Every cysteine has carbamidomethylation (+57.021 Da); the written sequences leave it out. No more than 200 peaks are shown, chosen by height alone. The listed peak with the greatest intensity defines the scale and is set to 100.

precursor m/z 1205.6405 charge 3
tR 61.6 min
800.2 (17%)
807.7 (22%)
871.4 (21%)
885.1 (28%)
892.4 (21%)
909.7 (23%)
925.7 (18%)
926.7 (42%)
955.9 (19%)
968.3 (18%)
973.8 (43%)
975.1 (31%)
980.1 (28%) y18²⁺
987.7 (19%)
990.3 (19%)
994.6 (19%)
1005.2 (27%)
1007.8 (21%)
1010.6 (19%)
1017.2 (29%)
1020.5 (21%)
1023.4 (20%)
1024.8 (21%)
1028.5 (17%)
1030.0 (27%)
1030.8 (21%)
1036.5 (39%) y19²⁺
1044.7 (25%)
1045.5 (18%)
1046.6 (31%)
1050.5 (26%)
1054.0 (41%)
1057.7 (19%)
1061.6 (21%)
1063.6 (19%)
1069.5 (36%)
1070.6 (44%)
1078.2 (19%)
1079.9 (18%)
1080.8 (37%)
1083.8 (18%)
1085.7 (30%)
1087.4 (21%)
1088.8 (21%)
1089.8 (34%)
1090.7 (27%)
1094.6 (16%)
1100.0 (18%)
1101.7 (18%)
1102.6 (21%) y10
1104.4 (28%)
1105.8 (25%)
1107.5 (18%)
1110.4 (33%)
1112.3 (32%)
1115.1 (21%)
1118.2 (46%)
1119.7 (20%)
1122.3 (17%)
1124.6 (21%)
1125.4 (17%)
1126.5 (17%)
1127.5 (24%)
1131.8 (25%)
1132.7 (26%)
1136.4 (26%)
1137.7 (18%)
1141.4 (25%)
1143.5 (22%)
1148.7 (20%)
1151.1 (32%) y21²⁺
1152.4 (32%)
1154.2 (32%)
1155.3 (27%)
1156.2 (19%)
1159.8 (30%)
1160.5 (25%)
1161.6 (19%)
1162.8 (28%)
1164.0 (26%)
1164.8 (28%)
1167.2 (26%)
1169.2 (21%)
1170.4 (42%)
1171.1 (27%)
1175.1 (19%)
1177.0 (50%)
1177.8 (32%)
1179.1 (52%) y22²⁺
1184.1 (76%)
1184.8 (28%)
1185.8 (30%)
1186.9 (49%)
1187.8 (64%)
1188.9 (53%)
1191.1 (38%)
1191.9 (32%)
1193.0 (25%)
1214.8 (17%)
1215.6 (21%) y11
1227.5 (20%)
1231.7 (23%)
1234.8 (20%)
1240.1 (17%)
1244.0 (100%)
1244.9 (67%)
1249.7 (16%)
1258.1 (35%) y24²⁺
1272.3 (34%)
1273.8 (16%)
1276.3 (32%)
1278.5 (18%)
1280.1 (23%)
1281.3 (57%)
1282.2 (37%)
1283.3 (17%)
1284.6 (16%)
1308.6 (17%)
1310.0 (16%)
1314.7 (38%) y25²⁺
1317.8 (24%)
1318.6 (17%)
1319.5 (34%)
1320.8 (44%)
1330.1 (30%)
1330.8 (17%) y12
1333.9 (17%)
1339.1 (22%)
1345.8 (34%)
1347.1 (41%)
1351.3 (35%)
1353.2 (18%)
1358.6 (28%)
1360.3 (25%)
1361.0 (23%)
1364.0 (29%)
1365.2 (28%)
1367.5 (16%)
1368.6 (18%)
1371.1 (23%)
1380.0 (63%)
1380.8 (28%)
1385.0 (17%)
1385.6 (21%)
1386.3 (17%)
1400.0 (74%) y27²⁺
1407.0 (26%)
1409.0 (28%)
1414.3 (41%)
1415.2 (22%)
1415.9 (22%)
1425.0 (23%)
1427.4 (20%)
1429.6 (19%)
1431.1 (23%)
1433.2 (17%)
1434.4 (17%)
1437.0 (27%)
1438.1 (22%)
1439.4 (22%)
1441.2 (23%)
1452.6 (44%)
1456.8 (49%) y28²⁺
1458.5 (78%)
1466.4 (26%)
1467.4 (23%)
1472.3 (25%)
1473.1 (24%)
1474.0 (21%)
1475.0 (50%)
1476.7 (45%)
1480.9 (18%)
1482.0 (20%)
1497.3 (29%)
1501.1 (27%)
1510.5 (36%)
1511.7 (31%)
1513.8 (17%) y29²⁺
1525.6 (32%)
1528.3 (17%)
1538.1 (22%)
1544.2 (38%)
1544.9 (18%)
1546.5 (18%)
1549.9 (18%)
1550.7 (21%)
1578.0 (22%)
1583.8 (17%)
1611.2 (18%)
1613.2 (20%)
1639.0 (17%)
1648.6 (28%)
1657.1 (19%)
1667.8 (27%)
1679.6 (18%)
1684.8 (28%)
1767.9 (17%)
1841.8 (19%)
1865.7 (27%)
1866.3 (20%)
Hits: {"KAM[Oxidation]LEDIAVLTGGEVITEDLGLDLKSTQIAQ[Deamidated]LGR": "20%", "KAM[Oxidation]LEDIAVLTGGEVITEDLGLDLKSTQ[Deamidated]IAQLGR": "20%"}
These differ only in where the modification sits.

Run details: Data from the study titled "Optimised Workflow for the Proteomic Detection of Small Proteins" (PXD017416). The sample derives from Bacillus subtilis subsp. subtilis str. 168. Experimental condition: strain: 168 trp+; material: cells (intracellular proteins); extract: Arg-C digest; method: LTQ Orbitrap Elite, CID. Fragmentation: CID. Low-resolution MS/MS; allow 0.5 m/z on fragment masses.